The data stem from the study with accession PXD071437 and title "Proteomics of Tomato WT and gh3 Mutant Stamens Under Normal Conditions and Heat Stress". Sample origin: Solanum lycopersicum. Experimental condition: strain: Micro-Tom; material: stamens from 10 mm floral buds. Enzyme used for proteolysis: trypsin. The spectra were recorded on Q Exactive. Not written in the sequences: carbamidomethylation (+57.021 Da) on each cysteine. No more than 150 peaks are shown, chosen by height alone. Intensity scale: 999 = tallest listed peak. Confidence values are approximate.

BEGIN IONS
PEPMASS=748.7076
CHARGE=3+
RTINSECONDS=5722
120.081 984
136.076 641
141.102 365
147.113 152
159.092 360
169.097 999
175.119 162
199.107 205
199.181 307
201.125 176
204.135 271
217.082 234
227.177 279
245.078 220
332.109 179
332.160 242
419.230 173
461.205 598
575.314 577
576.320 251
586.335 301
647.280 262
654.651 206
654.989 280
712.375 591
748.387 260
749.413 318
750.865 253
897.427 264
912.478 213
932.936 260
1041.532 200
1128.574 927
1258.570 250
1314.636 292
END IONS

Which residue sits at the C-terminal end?
Lysine, written K.

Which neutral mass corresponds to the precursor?
Applying (m/z − 1.00728) × 3 yields 2243.101 Da.

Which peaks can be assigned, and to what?
147.113 y1, 204.135 y2, 419.230 y5, 575.314 y7, 712.375 y8, 912.478 y10, 1041.532 y11, 1128.574 y12, 1314.636 y13, 750.865 y14++, 141.102 internal-PA-CO, 169.097 internal-PA, 201.125 internal-SL, 217.082 internal-SE, 332.160 internal-PAY, 461.205 internal-PAYE, 647.280 internal-PAYEW, 136.076 imm(Y), 159.092 imm(W), 576.320 y7 iso1

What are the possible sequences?
- LGIPAYEWWSESLHGVGSAGK (0.99)